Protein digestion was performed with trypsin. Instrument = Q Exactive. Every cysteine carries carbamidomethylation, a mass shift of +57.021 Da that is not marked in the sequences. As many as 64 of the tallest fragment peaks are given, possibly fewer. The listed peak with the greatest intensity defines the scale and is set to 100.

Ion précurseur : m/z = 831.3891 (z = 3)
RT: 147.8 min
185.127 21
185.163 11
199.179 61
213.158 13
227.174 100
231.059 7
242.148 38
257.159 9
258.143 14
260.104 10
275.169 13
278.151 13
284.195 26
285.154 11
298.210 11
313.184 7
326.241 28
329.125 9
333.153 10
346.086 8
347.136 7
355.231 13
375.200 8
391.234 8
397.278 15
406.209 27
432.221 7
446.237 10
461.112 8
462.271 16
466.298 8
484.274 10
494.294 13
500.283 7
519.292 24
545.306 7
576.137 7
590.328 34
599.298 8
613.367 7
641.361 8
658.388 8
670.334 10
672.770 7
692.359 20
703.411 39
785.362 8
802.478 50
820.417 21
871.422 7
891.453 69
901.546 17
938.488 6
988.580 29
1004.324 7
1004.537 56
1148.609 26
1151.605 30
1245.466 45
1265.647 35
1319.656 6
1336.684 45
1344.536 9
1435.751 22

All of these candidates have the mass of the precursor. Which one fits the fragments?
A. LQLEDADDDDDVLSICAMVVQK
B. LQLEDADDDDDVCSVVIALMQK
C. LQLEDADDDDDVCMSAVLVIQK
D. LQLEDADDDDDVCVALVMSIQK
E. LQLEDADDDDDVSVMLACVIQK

The answer is B.

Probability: 0.99
Interpreted peaks:
b_2	242.148
y_2-H2O	257.159
y_2-NH3	258.143
y_2	275.169
internal VIA	284.195
internal IAL	298.210
internal VCS-H2O	329.125
internal DDD	346.086
internal VCS	347.136
b_3	355.231
internal VIAL	397.278
y_3	406.209
internal DDDD	461.112
b_4	484.274
y_4	519.292
y_5	590.328
b_5	599.298
b_6	670.334
y_6	703.411
b_7	785.362
y_7	802.478
y_8	901.546
y_9	988.580
y_10	1148.609
b_11	1245.466
b_12	1344.536